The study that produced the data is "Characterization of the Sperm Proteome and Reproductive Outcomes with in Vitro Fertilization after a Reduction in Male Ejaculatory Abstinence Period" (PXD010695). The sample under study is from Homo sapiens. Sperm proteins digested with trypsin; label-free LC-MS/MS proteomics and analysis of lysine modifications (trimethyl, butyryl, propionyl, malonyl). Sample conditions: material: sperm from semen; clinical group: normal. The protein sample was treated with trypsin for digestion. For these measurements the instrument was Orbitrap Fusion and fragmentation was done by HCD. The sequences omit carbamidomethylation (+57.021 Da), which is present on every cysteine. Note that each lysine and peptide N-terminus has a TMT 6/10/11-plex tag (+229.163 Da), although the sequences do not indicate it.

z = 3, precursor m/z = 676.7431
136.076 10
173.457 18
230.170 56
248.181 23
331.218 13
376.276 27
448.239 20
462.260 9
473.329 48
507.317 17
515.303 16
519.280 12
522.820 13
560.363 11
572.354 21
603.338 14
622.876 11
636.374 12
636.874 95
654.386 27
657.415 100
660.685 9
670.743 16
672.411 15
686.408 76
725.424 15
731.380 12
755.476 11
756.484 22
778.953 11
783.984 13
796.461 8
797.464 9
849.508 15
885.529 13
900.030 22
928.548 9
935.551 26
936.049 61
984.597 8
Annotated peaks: y1 = 376.276; y2 = 473.329; y3 = 560.363; y4 = 657.415; y5 = 756.484; y6 = 885.529; y7 = 984.597; y10++ = 755.476; y11++ = 783.984; y12++ = 849.508; b1 = 331.218; b2 = 462.260; b3 = 519.280; b6++ = 522.820; b7++ = 572.354; b8++ = 636.874; b9++ = 686.408; parent-H2O+++ = 670.743; whole tag = 230.170
First choice: TMGPAKVEVPSPK
Assignment confidence: 99%
Mods: only the fixed ones; Chemical formula: C83[13C]12H161N18[15N]3O24S; Monoisotopic mass: 2027.2058 Da; Error: +0.8 ppm; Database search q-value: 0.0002; Organism: Homo sapiens; Measured neutral mass: 2027.207 Da